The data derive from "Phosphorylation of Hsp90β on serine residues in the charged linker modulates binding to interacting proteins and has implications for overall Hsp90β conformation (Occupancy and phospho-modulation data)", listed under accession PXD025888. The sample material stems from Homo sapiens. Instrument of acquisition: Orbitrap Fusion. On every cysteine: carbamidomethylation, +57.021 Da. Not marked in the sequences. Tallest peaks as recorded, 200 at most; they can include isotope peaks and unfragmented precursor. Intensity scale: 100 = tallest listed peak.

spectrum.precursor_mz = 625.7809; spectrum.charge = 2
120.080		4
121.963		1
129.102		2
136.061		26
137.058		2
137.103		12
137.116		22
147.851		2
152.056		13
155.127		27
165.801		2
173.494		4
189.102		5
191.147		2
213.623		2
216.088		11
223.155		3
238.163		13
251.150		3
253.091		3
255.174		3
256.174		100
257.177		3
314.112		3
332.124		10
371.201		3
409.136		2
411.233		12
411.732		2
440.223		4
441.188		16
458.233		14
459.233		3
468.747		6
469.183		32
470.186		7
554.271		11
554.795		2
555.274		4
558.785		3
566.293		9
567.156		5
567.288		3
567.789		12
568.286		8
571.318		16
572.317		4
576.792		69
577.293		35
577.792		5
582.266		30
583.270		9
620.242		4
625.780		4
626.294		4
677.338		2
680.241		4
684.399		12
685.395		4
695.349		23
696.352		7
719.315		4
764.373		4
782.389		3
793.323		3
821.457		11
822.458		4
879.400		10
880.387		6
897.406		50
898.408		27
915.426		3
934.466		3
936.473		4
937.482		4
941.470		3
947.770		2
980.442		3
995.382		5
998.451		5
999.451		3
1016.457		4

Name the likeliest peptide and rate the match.
S[+79.9663]FDHLISDTK[+8.0142]
Probability: 0.99
Other possibilities: nothing close

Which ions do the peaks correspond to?
256.174 = y2, 576.792 = parent-H3PO4^2+, 897.406 = b8-H3PO4, 577.293 = parent-H3PO4^2+ M+1, 469.183 = b4-H3PO4, 582.266 = b5-H3PO4, 898.408 = b8-H3PO4 M+1, 155.127 = y1, 695.349 = b6-H3PO4, 137.116 = y1-H2O, 571.318 = y5, 458.233 = y4, 238.163 = y2-H2O, 411.233 = y7^2+, 684.399 = y6, 821.457 = y7, 332.124 = b3-H3PO4, 583.270 = b5-H3PO4 M+1, 470.186 = b4-H3PO4 M+1, 696.352 = b6-H3PO4 M+1, 468.747 = y8^2+, 567.156 = b4, 995.382 = b8, 998.451 = b9-H3PO4, 577.792 = parent-H3PO4^2+ M+2, 625.780 = parent^2+, 680.241 = b5, 572.317 = y5 M+1, 440.223 = y4-H2O, 822.458 = y7 M+1, 120.080 = imm F, 685.395 = y6 M+1, 782.389 = b7-H3PO4, 793.323 = b6, 253.091 = int. DH, 459.233 = y4 M+1, 371.201 = y3, 999.451 = b9-H3PO4 M+1, 257.177 = y2 M+1, 223.155 = int. HL-CO, 251.150 = int. HL, 411.732 = y7^2+ M+1